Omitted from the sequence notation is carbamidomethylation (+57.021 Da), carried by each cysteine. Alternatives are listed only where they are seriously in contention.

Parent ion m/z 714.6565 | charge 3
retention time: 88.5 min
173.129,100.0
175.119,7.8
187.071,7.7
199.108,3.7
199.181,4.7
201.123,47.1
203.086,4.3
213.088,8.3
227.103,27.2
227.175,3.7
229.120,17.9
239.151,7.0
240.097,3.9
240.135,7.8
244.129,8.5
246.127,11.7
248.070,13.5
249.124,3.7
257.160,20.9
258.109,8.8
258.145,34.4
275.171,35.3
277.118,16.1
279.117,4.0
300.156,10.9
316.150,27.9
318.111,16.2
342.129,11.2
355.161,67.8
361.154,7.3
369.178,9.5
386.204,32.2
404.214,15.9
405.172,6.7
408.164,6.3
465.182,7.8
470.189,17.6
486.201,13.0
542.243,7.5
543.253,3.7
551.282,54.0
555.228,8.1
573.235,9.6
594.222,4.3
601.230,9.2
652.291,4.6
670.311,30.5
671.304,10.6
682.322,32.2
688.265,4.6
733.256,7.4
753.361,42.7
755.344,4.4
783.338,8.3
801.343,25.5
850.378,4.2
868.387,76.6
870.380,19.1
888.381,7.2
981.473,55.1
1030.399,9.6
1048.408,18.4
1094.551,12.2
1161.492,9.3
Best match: SLDPEQMSCILDAMFEQK (confidence 99%)
PTMs: only the fixed ones | Chemical formula: C90H144N22O32S3 | Mass error: -0.1 ppm | Share of listed intensity explained: 88% | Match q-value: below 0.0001 | Source protein: Cyclic nucleotide-binding domain-containing protein (DPMN_118652, A0A9D4GKH2) | Species: Dreissena polymorpha
Assigned peaks:
a2	173.129
DA internal	187.071
PE-CO internal	199.108
IL-CO internal	199.181
b2	201.123
AM internal	203.086
DP internal	213.088
PE internal	227.103
IL internal	227.175
LD internal	229.120
EQ-H2O internal	240.097
SC internal	248.070
FE-CO internal	249.124
y2-H2O	257.160
EQ internal	258.109
y2-NH3	258.145
y2	275.171
FE internal	277.118
MF internal	279.117
LDA internal	300.156
b3	316.150
DAM internal	318.111
DPE internal	342.129
PEQ internal	355.161
SCI internal	361.154
y3-H2O	386.204
y3	404.214
DAMF internal	465.182
DPEQ internal	470.189
PEQM internal	486.201
b5	542.243
y4	551.282
PEQMS internal	573.235
b6-H2O	652.291
b6	670.311
y5	682.322
y6	753.361
b7-H2O	783.338
b7	801.343
y7-H2O	850.378
y7	868.387
b8	888.381
y8	981.473
b9-H2O	1030.399
b9	1048.408
y9	1094.551
b10	1161.492

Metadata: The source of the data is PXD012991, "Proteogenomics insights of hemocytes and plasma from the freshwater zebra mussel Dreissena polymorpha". Organism(s): Dreissena polymorpha. Proteolytic enzyme: trypsin. Tandem mass spectra were obtained on Q Exactive.